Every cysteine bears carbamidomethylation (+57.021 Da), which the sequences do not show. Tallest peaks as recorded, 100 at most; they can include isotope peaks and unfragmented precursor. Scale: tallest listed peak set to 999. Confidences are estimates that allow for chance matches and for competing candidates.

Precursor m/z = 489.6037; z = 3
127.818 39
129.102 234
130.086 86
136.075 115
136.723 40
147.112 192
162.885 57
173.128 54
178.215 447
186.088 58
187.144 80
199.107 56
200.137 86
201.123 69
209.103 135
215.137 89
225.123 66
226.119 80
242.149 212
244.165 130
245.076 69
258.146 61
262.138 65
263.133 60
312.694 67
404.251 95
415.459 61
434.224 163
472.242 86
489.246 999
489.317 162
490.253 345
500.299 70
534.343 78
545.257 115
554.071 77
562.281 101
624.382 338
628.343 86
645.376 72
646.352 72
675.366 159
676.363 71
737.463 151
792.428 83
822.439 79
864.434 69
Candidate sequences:
#1 KLFQQFLQSAEK (90%)
PTMs: none
Molecular formula: C68H107N17O19
Share of listed intensity explained: 26%
Backbone bonds with an ion: 5 of 11
Protein match: Rhodopsin kinase GRK1 (GRK1, Q15835)
Location: 70-81
Organism: Homo sapiens
Stretches of unproven order: K1-Q5, S9-E11
Matched peaks:
- y(1)-18, 129.10
- y(1)-17, 130.09
- y(1), 147.11
- y(4)-17^2, 209.10
- y(2)-18, 258.15
- y(4), 434.22
- y(5)-17, 545.26
- y(5), 562.28
- b(5)-17, 628.34
- b(5), 645.38
- y(6), 675.37
- y(6) 13C, 676.36
- b(6), 792.43
- y(7), 822.44

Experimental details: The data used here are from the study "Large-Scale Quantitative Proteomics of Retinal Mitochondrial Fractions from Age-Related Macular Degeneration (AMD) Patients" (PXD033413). The biological material was derived from Homo sapiens. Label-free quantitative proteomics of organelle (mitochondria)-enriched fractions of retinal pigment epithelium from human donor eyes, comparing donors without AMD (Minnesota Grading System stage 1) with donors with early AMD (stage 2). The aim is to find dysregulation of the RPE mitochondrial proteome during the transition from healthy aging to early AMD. Recorded for this sample: material: retinal pigment epithelium, organelle-enriched fraction; clinical group: early AMD (Minnesota Grading System stage 2). The digesting enzyme was trypsin. These spectra were measured on Orbitrap Fusion Lumos.